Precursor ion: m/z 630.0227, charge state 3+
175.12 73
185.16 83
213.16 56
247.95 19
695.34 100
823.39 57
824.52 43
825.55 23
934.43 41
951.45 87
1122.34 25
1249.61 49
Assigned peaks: [(175.12, "y1"), (695.34, "y5"), (823.39, "y6"), (951.45, "y7"), (1249.61, "y10"), (213.16, "b2"), (824.52, "b8"), (934.43, "y7-NH3"), (185.16, "a2")]
Putative IDs:
1. IVVTLLNALQQYDLER (90%)
Formula: C85H142N22O26
Calculated mass: 1887.0466 Da
Error: -0.2 ppm
Intensity explained: 90%
Backbone bonds with an ion: 7 of 15
Order not fixed by the main ion series: I1-V2, V3-L6, N7-A8, Y12-E15

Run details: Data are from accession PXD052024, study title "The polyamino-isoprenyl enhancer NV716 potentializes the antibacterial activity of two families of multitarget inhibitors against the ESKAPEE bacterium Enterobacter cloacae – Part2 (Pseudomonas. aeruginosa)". organism=Pseudomonas aeruginosa BWHPSA046. Recorded for this sample: strain: PAO1; material: total cell lysate; extract: streptavidin enrichment of desthiobiotin-clicked proteins. The sample was digested using trypsin. The experiment used Q Exactive Plus as its mass spectrometer. Note that fragments of known charge are reported as if singly charged.